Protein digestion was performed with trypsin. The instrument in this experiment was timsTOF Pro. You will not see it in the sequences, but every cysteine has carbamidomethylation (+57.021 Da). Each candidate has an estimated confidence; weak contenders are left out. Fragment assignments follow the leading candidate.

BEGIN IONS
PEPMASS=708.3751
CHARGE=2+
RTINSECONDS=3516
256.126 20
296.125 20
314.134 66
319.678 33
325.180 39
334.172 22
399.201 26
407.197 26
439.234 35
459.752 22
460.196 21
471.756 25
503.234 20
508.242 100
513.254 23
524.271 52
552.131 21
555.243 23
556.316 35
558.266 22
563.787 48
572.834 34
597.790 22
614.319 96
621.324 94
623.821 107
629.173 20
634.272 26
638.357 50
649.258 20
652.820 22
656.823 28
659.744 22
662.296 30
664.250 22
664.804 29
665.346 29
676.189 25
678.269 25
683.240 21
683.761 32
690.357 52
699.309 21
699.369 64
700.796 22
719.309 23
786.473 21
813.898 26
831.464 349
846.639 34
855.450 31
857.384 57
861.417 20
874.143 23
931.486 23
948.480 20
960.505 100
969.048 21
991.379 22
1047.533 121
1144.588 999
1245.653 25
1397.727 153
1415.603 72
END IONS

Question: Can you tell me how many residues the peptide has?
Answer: 13 amino acid residues.

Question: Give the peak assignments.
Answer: 1144.588 [y10+] | 831.464 [y7+] | 1047.533 [y9+] | 960.505 [y8+] | 508.242 [y4+] | 614.319 [y11-H2O++] | 621.324 [y5+] | 314.134 [internal-PSE] | 699.369 [p-H2O++] | 524.271 [y9++] | 563.787 [y10-H2O++] | 556.316 [internal-PIITM] | 407.197 [y3+] | 471.756 [y8-H2O++] | 1245.653 [y11+] | 296.125 [internal-PSE-H2O]

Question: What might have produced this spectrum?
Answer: GLTPSEPIITMEK (99%)

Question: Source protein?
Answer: Collagen alpha-1(XII) chain (A0A8C7QTA8, Oncorhynchus mykiss), residues 391 to 403; it is shared, with other genes numbering 8.

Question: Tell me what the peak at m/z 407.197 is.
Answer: m/z: 407.197 | Ion: y3+ | Description: the last 3 residues (MEK), charge 1+

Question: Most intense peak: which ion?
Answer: The peak at m/z 1144.588 is y10+: the last 10 residues (PSEPIITMEK), charge 1+.